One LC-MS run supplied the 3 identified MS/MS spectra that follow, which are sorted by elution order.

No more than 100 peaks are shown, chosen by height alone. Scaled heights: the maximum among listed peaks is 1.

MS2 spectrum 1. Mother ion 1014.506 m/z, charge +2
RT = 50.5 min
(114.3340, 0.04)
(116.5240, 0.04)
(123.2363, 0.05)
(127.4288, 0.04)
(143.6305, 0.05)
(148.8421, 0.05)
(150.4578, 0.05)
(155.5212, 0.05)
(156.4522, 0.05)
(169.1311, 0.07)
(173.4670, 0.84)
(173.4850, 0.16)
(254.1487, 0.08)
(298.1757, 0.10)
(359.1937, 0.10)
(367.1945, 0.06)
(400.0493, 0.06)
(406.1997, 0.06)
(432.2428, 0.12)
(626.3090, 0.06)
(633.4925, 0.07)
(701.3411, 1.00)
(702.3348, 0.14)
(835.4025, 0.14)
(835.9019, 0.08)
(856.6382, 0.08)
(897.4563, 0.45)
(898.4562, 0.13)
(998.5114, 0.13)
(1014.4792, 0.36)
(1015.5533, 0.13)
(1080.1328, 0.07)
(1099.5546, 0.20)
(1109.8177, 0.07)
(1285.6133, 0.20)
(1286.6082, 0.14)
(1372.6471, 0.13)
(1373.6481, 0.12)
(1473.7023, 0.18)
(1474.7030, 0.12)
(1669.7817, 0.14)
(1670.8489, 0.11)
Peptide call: VTASPVTSGETTPVPGDGVEK
Confidence in the match: probable
Chemical formula: C86H142N22O34 | Explained intensity: 54% | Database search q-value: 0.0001 | Stretches of unproven order: V1-S4, P5-V6, G9-E10, P13-V14, P15-D17, G18-K21
Marked peaks: 432.2428 y4+; 701.3411 y7+ +PGD; 897.4563 y9+ +PV; 998.5114 y10+ +T; 1099.5546 y11+ +T; 1285.6133 y13+ +GE; 1372.6471 y14+ +S; 1473.7023 y15+ +T; 835.4025 y17++ +PV; 359.1937 b4+; 254.1487 b3-H2O+; 298.1757 int(PVT); 835.9019 y17++ M+1; 898.4562 y9+ M+1; 1286.6082 y13+ M+1; 1373.6481 y14+ M+1; 1474.7030 y15+ M+1

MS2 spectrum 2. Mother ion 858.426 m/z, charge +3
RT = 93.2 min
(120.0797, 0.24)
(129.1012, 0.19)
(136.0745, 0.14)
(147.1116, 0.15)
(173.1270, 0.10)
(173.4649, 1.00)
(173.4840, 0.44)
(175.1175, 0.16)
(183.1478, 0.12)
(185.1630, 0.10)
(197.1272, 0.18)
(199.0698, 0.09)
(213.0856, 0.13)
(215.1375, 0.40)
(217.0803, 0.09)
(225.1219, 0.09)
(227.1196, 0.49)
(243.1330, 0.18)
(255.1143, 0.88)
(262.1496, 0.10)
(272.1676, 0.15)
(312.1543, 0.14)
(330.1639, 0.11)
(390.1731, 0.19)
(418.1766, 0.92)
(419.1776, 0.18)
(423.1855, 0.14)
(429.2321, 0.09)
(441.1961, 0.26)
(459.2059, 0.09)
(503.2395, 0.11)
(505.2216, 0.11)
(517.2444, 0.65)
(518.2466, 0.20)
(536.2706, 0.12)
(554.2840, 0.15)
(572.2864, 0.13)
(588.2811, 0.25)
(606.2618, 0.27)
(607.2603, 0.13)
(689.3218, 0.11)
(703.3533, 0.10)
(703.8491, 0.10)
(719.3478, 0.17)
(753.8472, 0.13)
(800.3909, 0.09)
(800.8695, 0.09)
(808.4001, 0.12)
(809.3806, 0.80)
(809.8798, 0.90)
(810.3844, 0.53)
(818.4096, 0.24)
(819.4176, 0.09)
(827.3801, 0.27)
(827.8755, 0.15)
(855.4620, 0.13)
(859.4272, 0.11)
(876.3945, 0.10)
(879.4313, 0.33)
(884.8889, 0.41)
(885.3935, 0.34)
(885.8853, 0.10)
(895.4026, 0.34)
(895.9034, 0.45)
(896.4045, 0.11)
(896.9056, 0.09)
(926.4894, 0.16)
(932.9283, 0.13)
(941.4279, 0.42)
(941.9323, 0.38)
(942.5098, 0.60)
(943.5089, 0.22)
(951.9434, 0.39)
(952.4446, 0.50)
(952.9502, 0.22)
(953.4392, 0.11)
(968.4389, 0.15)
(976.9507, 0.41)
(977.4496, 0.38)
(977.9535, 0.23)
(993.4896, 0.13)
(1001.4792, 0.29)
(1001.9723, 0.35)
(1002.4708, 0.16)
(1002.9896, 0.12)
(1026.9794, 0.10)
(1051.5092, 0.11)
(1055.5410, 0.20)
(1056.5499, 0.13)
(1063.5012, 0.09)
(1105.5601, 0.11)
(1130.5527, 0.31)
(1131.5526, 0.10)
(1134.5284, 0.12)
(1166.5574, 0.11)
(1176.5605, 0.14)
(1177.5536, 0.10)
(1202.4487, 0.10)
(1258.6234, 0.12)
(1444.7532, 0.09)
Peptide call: EIESLVIGDPDFQHEDLNFLSR
Confidence in the match: probable
Chemical formula: C114H173N29O39 | Explained intensity: 34% | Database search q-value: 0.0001 | Stretches of unproven order: E1-I2, E3-S4, G8-D9, P10-F12, E15-L20
Marked peaks: 175.1175 y1+ +R; 262.1496 y2+ +S; 993.4896 y8+; 1130.5527 y9+ +H; 1258.6234 y10+ +Q; 809.3806 y13++ +PDF; 895.4026 y15++ +GD; 951.9434 y16++ +I; 1001.4792 y17++ +V; 243.1330 b2+ +EI; 459.2059 b4+ +ES; 572.2864 b5+ +L; 800.8695 y13-NH3++; 225.1219 b2-H2O+; 441.1961 b4-H2O+; 554.2840 b5-H2O+; 215.1375 a2+; 312.1543 int(IES-H2O); 330.1639 int(IES); 429.2321 int(ESLV); 120.0797 immonium F; 809.8798 y13++ M+1; 810.3844 y13++ M+2; 895.9034 y15++ M+1; 896.4045 y15++ M+2; 896.9056 y15++ M+3; 952.4446 y16++ M+1; 952.9502 y16++ M+2; 1001.9723 y17++ M+1; 1002.4708 y17++ M+2; 1131.5526 y9+ M+1

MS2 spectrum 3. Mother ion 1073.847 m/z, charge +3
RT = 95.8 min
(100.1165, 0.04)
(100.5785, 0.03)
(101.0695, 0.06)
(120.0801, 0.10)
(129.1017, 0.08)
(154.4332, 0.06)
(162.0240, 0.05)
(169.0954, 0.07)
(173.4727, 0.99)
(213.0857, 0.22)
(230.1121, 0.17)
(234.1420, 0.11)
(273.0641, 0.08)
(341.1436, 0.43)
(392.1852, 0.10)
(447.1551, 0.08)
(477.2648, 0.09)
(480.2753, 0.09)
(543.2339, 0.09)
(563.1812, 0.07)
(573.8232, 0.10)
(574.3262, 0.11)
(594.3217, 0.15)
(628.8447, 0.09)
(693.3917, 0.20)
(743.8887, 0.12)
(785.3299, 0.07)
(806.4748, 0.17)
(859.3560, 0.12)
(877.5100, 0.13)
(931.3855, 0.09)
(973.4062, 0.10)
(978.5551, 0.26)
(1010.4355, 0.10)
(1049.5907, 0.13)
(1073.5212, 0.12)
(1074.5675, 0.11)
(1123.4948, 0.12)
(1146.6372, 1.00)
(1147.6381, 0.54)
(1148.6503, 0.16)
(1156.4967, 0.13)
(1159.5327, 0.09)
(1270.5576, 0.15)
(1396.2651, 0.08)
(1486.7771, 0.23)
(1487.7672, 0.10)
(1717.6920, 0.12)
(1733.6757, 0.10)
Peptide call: QGSTTDNVSHLFAEMDPDQPATAIVNFVSK
Confidence in the match: probable
Chemical formula: C139H215N37O49S | Explained intensity: 63% | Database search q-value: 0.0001 | Protein match: Tensin-1 isoform X3 (ROHU_023035, A0A498MRY7) | Stretches of unproven order: Q1-D16, P17-D18, F27-V28, S29-K30
Marked peaks: 234.1420 y2+ +SK; 480.2753 y4+ +FV; 594.3217 y5+ +N; 693.3917 y6+ +V; 806.4748 y7+ +I; 877.5100 y8+ +A; 978.5551 y9+ +T; 1049.5907 y10+ +A; 1146.6372 y11+ +P; 573.8232 y11++; 1486.7771 y14+ +PDQ; 743.8887 y14++; 973.4062 b18++; 129.1017 y1-H2O+; 628.8447 y12-H2O++; 785.3299 b8-H2O+; 1123.4948 b11-NH3+; 1270.5576 b12-NH3+; 101.0695 a1+; 169.0954 int(PA); 213.0857 int(DP); 341.1436 int(PDQ); 120.0801 immonium F; 574.3262 y11++ M+1; 1147.6381 y11+ M+1; 1148.6503 y11+ M+2

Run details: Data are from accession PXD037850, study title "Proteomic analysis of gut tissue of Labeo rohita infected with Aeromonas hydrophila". Species sampled: Labeo rohita. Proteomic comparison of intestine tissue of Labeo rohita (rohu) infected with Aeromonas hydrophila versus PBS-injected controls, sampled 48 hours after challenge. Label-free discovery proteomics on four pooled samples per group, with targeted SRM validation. Digestion of the proteins employed trypsin. For these measurements the instrument was Orbitrap Fusion and fragmentation was done by HCD.